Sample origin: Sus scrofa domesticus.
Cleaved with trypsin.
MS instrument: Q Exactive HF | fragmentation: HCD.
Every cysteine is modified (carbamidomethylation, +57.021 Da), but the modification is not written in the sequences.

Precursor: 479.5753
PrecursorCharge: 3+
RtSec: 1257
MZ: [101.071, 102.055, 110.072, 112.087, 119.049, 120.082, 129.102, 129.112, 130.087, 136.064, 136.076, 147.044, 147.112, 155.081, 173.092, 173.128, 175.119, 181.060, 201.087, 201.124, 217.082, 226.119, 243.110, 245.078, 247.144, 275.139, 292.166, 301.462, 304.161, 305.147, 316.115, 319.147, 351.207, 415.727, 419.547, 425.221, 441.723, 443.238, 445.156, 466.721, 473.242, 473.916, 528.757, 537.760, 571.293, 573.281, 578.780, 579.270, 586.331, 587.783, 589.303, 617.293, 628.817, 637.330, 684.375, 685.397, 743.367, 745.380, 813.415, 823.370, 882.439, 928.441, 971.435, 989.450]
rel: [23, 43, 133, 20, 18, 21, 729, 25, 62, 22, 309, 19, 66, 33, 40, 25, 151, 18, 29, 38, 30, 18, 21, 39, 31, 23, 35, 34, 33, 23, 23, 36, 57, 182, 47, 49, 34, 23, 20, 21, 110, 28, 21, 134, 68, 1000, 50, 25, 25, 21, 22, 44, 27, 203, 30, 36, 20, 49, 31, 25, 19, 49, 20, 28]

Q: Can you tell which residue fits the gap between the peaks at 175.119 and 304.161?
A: Observed difference: 129.042. Matching residue: glutamate (E). Residue mass: 129.043.

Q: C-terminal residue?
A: Arginine [R].

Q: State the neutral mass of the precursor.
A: With 1.00728 as the proton mass, (m/z − 1.00728) × 3 = 1435.704 Da.

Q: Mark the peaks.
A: immonium Q at 101.071; immonium E at 102.055; immonium R-NH3 at 112.087; immonium R at 129.112; immonium Y at 136.076; AE-CO internal at 173.092; y1 at 175.119; AE internal at 201.087; ED-CO internal at 217.082; ED internal at 245.078; b2-NH3 at 275.139; b2 at 292.166; y2 at 304.161; AED internal at 316.115; y5 2+ at 351.207; y6 2+ at 415.727; y10 3+ at 425.221; y3-NH3 at 443.238; AEDE internal at 445.156; y7 2+ at 473.242; y8-H2O 2+ at 528.757; y8 2+ at 537.760; y4-NH3 at 571.293; y9 2+ at 573.281; y10-NH3 2+ at 628.817; y10 2+ at 637.330; y5-NH3 at 684.375; y6-NH3 at 813.415; y7-NH3 at 928.441

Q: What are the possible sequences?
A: YKAEDEIQRER
Conf.: near certain